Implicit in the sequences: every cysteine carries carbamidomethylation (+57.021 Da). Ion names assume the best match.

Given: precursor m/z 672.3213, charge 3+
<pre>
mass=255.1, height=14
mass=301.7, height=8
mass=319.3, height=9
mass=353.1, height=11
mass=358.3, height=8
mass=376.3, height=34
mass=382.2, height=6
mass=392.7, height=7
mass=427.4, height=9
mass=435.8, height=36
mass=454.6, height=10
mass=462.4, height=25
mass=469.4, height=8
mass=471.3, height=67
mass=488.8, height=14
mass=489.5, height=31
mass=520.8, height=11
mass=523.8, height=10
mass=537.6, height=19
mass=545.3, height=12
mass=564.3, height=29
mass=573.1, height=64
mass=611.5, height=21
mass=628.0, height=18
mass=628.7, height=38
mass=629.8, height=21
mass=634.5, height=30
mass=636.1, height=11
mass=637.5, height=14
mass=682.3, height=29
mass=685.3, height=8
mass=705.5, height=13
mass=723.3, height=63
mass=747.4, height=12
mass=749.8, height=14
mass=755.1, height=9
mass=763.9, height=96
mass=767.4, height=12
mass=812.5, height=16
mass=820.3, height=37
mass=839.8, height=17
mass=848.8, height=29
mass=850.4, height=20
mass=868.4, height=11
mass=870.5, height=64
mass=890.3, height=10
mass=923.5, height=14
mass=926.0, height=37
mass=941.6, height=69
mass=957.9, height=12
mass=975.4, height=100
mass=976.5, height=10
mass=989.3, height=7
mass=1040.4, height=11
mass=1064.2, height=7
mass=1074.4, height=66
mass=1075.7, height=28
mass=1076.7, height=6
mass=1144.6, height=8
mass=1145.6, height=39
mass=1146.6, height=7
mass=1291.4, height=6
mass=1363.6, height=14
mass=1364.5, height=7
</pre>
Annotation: 319.3 -> y3, 358.3 -> y4-H2O, 376.3 -> y4, 435.8 -> y8(2+), 462.4 -> y9-H2O(2+), 471.3 -> y9(2+), 489.5 -> y5, 520.8 -> y10(2+), 564.3 -> b5-H2O or b10-H2O(2+), 573.1 -> b10(2+), 634.5 -> y6-H2O, 682.3 -> b12(2+), 705.5 -> y7-H2O, 723.3 -> y7, 755.1 -> b13-H2O(2+), 763.9 -> b13(2+), 812.5 -> b7, 820.3 -> b14(2+), 848.8 -> b15(2+), 870.5 -> y8, 923.5 -> y9-H2O, 926.0 -> b17-H2O(2+), 941.6 -> y9, 975.4 -> b8, 976.5 -> b8 isotope, 1074.4 -> b9, 1145.6 -> b10, 1146.6 -> b10 isotope, 1363.6 -> b12, 1364.5 -> b12 isotope
Likeliest peptide: [Gln->pyro-Glu]-QIKDNDDYVAM[Oxidation]AYIGTAK [firm, 99%]
Chemical formula: C88H135N21O31S
Calculated mass: 2013.9354 Da
Explained intensity: 71%
Cleavages seen: 9 of 17
Species: Bacillus subtilis

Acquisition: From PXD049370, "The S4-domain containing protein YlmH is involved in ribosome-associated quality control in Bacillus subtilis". Taxonomy: Bacillus subtilis subsp. subtilis str. 168. The sample: strain: 168; material: cells; medium: LB; extract: anti-FLAG affinity pull-down, in-gel tryptic digest. Protease used: trypsin. The data come from Q Exactive Plus. Fragments were measured at unit resolution, so match them within 0.5 m/z.